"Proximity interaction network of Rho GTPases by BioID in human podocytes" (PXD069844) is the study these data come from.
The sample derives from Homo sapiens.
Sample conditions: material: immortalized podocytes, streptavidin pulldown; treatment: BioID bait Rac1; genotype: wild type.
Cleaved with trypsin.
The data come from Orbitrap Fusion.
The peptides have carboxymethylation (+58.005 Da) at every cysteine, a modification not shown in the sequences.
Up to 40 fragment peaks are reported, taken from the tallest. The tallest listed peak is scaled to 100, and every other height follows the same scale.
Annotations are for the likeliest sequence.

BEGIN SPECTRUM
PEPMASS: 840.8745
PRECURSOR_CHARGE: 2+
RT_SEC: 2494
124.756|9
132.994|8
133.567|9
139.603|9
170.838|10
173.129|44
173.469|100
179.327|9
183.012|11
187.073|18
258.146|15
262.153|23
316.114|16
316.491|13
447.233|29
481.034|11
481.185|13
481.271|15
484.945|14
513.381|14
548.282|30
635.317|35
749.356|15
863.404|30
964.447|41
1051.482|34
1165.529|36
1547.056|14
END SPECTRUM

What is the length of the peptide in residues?
A total of 16 residues.

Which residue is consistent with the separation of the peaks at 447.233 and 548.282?
With a residue mass of 101.048, threonine (T) matches the gap of 101.049.

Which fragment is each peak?
173.129 (a2); 187.073 (internal GE); 258.146 (b3); 262.153 (y2); 316.114 (internal GEE); 447.233 (y4); 548.282 (y5); 635.317 (y6); 749.356 (y7); 863.404 (y8); 964.447 (y9); 1051.482 (y10); 1165.529 (y11)

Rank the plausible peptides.
- SLGEENSTNNSTGQSR - secure

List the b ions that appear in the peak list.
b3.

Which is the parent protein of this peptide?
Vang-like protein 2 (VANGL2, Q9ULK5), residues 309 to 324.

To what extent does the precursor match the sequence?
Referenced to the computed m/z of 840.8746, the error is -0.1 ppm.